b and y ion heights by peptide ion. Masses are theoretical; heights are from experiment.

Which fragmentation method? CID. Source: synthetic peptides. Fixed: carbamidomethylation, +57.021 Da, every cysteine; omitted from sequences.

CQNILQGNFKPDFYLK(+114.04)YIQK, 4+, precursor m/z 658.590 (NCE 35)
275.171 10 = y_2+ | 276.163 6 = y_4++ | 289.096 16 = b_2+ | 357.206 2 = y_7+++ | 388.255 16 = y_3+ | 397.232 19 = y_5++ |
403.139 16 = b_3+ | 406.229 10 = y_8+++ | 444.571 1 = y_9+++ | 453.774 47 = y_6++ | 476.922 1 = y_10+++ | 516.224 54 = b_4+ |
519.621 18 = y_11+++ | 535.306 22 = y_7++ | 551.319 87 = y_4+ | 568.643 7 = y_12+++ | 602.301 13 = b_10++ | 606.658 7 = y_13+++ |
608.840 49 = y_8++ | 625.665 24 = y_14+++ | 629.308 30 = b_5+ | 650.827 8 = b_11++ | 666.353 4 = y_9++ | 668.351 9 = y_15+++ |
694.347 16 = b_16+++ | 706.046 80 = y_16+++ | 708.340 25 = b_12++ | 714.880 11 = y_10++ | 743.740 25 = y_17+++ | 748.702 3 = b_17+++ |
757.366 19 = b_6+ | 778.927 12 = y_11++ | 781.755 4 = y_18+++ | 781.875 100 = b_13++ | 786.396 24 = b_18+++ | 793.457 91 = y_5+ |
814.388 11 = b_7+ | 824.441 25 = y_19+++ | 829.083 98 = b_19+++ | 852.461 16 = y_12++ | 863.406 41 = b_14++ | 906.541 40 = y_6+ |
909.483 14 = y_13++ | 919.948 13 = b_15++ | 928.431 20 = b_8+ | 937.994 80 = y_14++ | 1002.023 31 = y_15++ | 1041.017 4 = b_16++ |
1058.565 22 = y_16++ | 1069.604 3 = y_7+ | 1075.499 13 = b_9+ | 1122.549 3 = b_17++ | 1172.128 1 = y_18++ | 1179.091 4 = b_18++ |
1203.594 4 = b_10+ | 1428.752 2 = y_10+

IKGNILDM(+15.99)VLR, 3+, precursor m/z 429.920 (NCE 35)
175.119 38 = y_1+ | 242.186 4 = b_2+ | 263.671 4 = b_5++ | 267.657 34 = y_4++ | 288.203 87 = y_2+ | 299.208 4 = b_3+ |
320.213 21 = b_6++ | 325.171 100 = y_5++ | 377.727 54 = b_7++ | 381.713 45 = y_6++ | 387.271 84 = y_3+ | 413.251 21 = b_4+ |
438.255 3 = y_7++ | 451.244 49 = b_8++ | 495.276 3 = y_8++ | 500.778 45 = b_9++ | 523.787 4 = y_9++ | 526.335 61 = b_5+ |
534.307 55 = y_4+ | 557.320 20 = b_10++ | 587.834 35 = y_10++ | 639.419 51 = b_6+ | 649.334 61 = y_5+ | 754.446 21 = b_7+ |
762.418 7 = y_6+ | 901.481 5 = b_8+ | 1000.550 1 = b_9+

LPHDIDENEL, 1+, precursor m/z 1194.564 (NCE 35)
463.230 2 = b_4+ | 576.314 2 = b_5+ | 691.341 3 = b_6+ | 732.341 1 = y_6+ | 820.384 3 = b_7+ | 934.427 5 = b_8+ |
984.427 100 = y_8+ | 1063.469 15 = b_9+ | 1081.480 4 = y_9+

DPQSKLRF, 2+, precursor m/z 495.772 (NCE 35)
389.732 2 = y_6++ | 413.233 3 = b_7++ | 435.271 2 = y_3+ | 438.259 100 = y_7++ | 650.398 5 = y_5+

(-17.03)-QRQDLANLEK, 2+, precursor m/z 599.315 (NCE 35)
268.140 11 = b_2+ | 276.155 13 = y_2+ | 312.659 3 = b_5++ | 348.177 4 = b_6++ | 389.239 12 = y_3+ | 396.199 4 = b_3+ |
405.199 1 = b_7++ | 461.741 19 = b_8++ | 465.748 1 = y_8++ | 503.282 18 = y_4+ | 511.226 70 = b_4+ | 526.262 3 = b_9++ |
574.320 20 = y_5+ | 624.310 31 = b_5+ | 687.404 62 = y_6+ | 695.347 44 = b_6+ | 802.430 7 = y_7+ | 809.390 70 = b_7+ |
922.474 72 = b_8+ | 930.489 11 = y_8+ | 1051.517 100 = b_9+